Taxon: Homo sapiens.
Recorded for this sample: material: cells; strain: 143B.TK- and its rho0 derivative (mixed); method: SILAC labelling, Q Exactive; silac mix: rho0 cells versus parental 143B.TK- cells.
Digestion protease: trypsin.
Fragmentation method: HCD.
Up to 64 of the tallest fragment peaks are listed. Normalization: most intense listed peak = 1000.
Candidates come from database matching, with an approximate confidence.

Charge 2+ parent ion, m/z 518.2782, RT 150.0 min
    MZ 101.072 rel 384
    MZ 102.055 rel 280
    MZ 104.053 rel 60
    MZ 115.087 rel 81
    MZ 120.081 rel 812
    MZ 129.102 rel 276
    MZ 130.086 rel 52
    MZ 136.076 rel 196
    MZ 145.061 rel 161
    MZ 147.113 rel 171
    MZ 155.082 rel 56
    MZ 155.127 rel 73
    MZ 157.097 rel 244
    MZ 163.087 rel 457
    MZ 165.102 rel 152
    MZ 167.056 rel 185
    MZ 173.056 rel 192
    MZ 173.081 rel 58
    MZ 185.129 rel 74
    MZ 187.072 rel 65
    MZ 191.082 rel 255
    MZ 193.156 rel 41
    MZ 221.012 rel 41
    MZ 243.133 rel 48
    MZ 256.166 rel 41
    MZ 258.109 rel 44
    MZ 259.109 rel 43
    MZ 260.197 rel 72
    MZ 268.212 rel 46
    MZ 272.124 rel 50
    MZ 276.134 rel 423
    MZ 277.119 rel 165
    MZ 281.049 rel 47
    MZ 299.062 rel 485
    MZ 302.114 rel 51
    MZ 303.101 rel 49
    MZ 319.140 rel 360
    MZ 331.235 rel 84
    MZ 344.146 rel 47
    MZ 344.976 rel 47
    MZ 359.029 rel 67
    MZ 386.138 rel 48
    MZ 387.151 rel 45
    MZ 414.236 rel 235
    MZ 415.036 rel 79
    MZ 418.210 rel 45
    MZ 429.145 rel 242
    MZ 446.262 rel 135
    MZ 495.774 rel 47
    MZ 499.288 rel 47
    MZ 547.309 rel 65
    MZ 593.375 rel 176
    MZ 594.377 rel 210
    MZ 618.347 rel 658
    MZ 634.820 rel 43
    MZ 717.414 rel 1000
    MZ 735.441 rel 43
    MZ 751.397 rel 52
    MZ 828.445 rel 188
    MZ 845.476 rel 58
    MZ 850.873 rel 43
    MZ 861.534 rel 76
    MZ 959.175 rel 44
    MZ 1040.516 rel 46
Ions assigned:
ion	m/z
y1	147.113
y2	260.197
y3	331.235
y4	446.262
y5	547.309
y6	618.347
y7	717.414
y8	845.476
b1	191.082
b2	319.140
b3	418.210
y1-18	129.102
y1-17	130.086
y8-17	828.445
y8-18^2	414.236
b2-17	302.114
a1	163.087
int(AL)	185.129
int(DA)	187.072
Q immonium	101.072
F immonium	120.081
Possible identities:
  [Carbamyl]-FQVATDALK | near certain, 99%
Mods: carbamylation on the N-terminus
Elemental formula: C46H74N12O15
Theoretical neutral mass: 1034.5397 Da
Precursor error: +2.1 ppm
Protein match: Nuclear mitotic apparatus protein 1 (NUMA1, Q14980)
Taxon: Homo sapiens
Precursor neutral mass: 1034.542 Da
Residues the ladder does not order: none